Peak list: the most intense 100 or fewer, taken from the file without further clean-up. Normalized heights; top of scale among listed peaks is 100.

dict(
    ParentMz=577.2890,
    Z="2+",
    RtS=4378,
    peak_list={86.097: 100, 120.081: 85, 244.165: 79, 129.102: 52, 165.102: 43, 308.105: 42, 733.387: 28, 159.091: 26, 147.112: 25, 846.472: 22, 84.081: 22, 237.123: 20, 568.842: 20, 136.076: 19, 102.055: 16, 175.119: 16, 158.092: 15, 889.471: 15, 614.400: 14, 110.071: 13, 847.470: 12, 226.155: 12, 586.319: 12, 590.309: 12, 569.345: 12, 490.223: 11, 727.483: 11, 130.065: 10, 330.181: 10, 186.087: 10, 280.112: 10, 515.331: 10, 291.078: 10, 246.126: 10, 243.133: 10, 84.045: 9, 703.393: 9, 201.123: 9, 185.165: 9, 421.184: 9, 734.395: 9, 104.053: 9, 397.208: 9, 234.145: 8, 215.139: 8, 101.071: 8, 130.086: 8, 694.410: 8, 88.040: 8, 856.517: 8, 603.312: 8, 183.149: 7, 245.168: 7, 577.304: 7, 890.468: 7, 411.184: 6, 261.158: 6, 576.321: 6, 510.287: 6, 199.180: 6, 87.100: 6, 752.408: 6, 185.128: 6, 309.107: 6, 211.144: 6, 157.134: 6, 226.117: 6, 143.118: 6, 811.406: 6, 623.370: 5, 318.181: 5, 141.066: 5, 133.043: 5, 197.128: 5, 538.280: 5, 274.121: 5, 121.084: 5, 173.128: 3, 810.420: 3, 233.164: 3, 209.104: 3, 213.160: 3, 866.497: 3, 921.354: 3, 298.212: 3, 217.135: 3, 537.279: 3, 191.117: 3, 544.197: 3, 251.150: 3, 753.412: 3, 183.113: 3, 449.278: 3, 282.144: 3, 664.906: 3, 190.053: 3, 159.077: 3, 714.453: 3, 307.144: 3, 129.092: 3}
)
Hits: {"FC[+57.0215]IFGVADPK": "99%"}
PTMs: carbamidomethylation on C2; Chemical formula: C54H80N12O14S; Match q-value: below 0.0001; Taxon: Nasonia vitripennis; Precursor neutral mass: 1152.563 Da; Residues the ladder does not order: F1-C2, G5-D8
What each peak is:
ion	m/z
imm. K-NH3	84.081
imm. L/I	86.097
imm. L/I M+1	87.100
imm. D	88.040
imm. F	120.081
imm. F M+1	121.084
y1-H2O	129.102
y1-NH3	130.086
imm. C(cam)	133.043
y1	147.112
y2-H2O	226.155
y2	244.165
y2 M+1	245.168
a2	280.112
b2	308.105
b2 M+1	309.107
int(IFG)	318.181
b3	421.184
y6	586.319
y7	733.387
y7 M+1	734.395
y8	846.472
y8 M+1	847.470

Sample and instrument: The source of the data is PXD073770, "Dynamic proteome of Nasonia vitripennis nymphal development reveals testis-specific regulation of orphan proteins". Taxonomy: Nasonia vitripennis. The proteins underwent trypsin digestion. For these measurements the instrument was Q Exactive HF.